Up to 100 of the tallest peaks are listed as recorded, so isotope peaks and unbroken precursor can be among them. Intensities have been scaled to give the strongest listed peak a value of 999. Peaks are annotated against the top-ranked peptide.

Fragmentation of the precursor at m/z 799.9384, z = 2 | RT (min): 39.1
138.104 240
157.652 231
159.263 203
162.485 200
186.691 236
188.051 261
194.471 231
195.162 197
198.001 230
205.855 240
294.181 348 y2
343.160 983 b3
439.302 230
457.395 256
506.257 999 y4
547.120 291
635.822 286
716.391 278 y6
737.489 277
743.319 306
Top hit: INDIVISQPIPDFK
Assignment confidence: 90%
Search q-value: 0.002; Protein match: Gingipain domain-containing protein (Fjoh_1556, A5FJM8); Position in protein: 926-939; Organism: Flavobacterium johnsoniae

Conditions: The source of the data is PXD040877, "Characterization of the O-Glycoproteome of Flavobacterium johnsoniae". The analysed material came from Flavobacterium johnsoniae UW101. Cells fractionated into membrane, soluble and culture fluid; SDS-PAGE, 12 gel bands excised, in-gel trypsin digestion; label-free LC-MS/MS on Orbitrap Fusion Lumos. The enzyme used for digestion was trypsin. Acquired on Orbitrap Fusion Lumos.